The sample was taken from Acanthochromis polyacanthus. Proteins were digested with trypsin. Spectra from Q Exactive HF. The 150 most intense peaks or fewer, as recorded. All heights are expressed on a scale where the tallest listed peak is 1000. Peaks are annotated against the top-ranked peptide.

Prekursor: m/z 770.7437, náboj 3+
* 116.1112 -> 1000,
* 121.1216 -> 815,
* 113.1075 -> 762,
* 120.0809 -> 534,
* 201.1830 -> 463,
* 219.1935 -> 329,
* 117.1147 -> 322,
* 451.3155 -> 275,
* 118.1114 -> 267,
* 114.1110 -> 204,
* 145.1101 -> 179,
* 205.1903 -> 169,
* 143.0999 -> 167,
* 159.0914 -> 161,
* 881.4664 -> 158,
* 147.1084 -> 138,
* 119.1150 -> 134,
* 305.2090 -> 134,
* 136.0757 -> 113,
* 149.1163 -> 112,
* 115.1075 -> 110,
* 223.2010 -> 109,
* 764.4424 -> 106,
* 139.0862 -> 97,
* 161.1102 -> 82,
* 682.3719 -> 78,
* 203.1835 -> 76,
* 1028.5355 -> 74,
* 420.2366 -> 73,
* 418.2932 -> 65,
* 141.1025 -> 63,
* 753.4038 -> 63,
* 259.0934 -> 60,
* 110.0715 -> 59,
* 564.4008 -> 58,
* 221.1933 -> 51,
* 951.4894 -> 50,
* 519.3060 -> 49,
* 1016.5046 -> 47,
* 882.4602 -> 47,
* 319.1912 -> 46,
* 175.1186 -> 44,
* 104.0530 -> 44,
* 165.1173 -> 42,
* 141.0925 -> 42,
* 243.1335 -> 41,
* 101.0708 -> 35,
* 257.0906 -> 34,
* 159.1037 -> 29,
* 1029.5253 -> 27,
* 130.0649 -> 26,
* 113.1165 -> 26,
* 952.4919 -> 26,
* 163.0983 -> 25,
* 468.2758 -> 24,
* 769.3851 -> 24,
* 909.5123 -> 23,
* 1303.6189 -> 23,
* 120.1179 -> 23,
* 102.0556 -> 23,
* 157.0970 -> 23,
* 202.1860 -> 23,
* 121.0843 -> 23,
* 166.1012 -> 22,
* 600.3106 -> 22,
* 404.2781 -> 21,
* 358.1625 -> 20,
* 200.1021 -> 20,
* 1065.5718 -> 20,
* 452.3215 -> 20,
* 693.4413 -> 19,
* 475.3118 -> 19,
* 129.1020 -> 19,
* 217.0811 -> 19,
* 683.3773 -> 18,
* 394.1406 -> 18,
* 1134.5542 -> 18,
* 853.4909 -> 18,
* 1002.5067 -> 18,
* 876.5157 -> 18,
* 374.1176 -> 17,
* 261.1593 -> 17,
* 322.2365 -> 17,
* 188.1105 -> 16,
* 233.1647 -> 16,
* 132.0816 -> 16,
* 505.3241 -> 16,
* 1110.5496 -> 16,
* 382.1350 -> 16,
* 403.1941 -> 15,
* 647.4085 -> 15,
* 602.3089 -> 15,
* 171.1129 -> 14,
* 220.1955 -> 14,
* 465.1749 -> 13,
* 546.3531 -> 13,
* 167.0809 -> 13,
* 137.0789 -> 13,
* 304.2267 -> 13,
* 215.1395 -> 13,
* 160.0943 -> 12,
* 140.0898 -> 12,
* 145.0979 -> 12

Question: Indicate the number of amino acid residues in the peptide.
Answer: It has 14 residues.

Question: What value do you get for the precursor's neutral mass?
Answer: (m/z − 1.00728) × 3 = 2309.209 Da.

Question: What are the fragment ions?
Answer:
564.40 y2+ +K[+304.2054]I
693.44 y3+ +E
909.51 y5+ +TD
420.24 b1+ +[+304.2054]-D
519.31 b2+ +V
682.37 b3+ +Y
753.40 b4+ +A
881.47 b5+ +Q
1028.54 b6+ +F
101.07 Q immonium
102.06 E immonium
104.05 M immonium
136.08 Y immonium
305.21 tag ion
113.11 tag reporter
113.12 tag reporter
114.11 tag reporter
115.11 tag reporter
116.11 tag reporter
117.11 tag reporter
118.11 tag reporter
119.12 tag reporter
120.12 tag reporter
121.12 tag reporter
137.08 Y immonium iso1
683.38 b3+ iso1

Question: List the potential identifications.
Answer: [+304.2054]-DVYAQFLEMTDEK[+304.2054]I
Probability: 99%